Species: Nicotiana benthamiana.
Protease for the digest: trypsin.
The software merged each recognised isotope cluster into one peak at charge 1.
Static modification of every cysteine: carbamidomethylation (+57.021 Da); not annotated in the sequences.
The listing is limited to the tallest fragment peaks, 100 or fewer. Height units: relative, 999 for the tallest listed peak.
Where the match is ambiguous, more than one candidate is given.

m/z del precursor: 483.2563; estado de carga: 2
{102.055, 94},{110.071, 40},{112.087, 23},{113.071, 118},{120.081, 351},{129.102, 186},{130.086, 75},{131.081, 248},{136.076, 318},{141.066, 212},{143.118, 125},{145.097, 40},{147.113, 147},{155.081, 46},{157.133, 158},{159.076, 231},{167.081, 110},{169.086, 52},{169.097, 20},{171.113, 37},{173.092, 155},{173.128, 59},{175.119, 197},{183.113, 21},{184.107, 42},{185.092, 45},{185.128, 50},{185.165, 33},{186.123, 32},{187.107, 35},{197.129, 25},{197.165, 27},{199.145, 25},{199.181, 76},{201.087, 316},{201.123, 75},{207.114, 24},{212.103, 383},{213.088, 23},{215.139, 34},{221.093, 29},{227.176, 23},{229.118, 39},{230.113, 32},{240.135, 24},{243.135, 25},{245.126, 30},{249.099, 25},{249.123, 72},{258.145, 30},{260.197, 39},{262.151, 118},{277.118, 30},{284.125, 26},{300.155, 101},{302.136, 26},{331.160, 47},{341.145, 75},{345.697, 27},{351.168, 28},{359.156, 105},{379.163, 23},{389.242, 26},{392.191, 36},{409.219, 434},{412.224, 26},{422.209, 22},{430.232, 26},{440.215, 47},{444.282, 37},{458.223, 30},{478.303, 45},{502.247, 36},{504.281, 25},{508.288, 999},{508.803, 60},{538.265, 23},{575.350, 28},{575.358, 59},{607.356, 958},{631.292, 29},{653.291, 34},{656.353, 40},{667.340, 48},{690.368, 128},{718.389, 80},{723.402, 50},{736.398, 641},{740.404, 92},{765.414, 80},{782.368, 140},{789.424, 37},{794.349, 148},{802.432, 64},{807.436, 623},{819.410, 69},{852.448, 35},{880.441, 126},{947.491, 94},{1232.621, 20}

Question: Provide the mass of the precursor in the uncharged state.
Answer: 964.498 Da, found by subtracting 1.00728 from the m/z and multiplying the difference by 2.

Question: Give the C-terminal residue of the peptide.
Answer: Arginine, symbol R.

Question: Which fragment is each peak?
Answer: 102.055 imm. E, 112.087 imm. R-NH3, 120.081 imm. F, 131.081 a2+, 141.066 b2-H2O+, 145.097 internal-TA-CO, 155.081 internal-TA-H2O, 159.076 b2+, 173.092 internal-TA, 175.119 y1+, 199.145 internal-VV, 201.087 internal-AE, 201.123 internal-EV-CO, 212.103 b3-H2O+, 229.118 internal-EV, 230.113 b3+, 245.126 y2-NH3+, 262.151 y2+, 284.125 internal-TAE-H2O, 300.155 internal-AEV, 302.136 internal-TAE, 331.160 a4+, 341.145 b4-H2O+, 359.156 b4+, 392.191 y3-NH3+, 409.219 y3+, 430.232 a5+, 440.215 b5-H2O+, 458.223 b5+, 508.288 y4+, 607.356 y5+, 718.389 y6-H2O+, 736.398 y6+, 789.424 y7-H2O+, 807.436 y7+

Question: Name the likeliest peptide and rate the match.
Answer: GTAEVVFSR, confident, 99%

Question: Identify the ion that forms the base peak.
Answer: At m/z 508.288 the ion is y4+, which denotes the last 4 residues (VFSR), charge 1+.

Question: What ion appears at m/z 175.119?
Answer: For m/z 175.119, the assignment is y1+: the last residue (R), charge 1+.

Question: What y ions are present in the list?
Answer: y1, y2, y3, y4, y5, y6 and y7.

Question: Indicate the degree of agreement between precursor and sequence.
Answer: Theoretical m/z 483.2562; mass error +0.3 ppm.